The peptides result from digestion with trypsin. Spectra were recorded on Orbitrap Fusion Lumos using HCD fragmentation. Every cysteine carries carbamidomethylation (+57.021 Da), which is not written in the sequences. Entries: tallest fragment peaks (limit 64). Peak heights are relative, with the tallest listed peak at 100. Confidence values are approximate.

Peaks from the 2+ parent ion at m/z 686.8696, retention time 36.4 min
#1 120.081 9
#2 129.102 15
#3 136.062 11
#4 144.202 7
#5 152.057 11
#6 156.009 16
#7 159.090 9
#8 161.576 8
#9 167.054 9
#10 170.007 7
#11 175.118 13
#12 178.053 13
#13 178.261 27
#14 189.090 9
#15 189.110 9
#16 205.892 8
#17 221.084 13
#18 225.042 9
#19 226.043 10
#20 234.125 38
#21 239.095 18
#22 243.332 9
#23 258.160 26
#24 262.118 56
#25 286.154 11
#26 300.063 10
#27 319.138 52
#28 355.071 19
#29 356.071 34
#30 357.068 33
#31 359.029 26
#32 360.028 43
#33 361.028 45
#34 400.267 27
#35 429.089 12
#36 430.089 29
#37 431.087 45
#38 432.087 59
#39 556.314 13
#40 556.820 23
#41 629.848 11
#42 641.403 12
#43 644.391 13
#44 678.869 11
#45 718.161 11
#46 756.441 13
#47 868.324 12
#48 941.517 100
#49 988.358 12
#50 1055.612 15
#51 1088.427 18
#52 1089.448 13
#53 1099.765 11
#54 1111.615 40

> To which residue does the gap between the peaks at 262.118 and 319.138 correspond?
Observed difference: 57.020. Matching residue: glycine (G). Residue mass: 57.021.

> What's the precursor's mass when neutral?
With 1.00728 as the proton mass, (m/z − 1.00728) × 2 = 1371.725 Da.

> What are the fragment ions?
175.12 [y1 +R] | 400.27 [y3 +PK] | 641.40 [y5 +IQ] | 756.44 [y6 +D] | 941.52 [y8 +GQ] | 1111.62 [y10 +GI] | 556.31 [y10^2+] | 629.85 [y11^2+ +F] | 262.12 [b2 +NF] | 319.14 [b3 +G] | 234.13 [a2] | 120.08 [imm(F)]

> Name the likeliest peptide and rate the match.
NFGIGQDIQPKR
Confidence in the match: firm, 99%

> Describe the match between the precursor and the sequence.
m/z (calc) = 686.8702; error = -0.9 ppm.

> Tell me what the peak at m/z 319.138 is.
The ion b3 gives the peak at m/z 319.138; it corresponds to the first 3 residues (NFG), charge 1+.

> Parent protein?
Large ribosomal subunit protein eL8 (Rpl7a, P12970), residues 38 to 49.

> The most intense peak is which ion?
m/z 941.517 is y8: the last 8 residues (GQDIQPKR), charge 1+.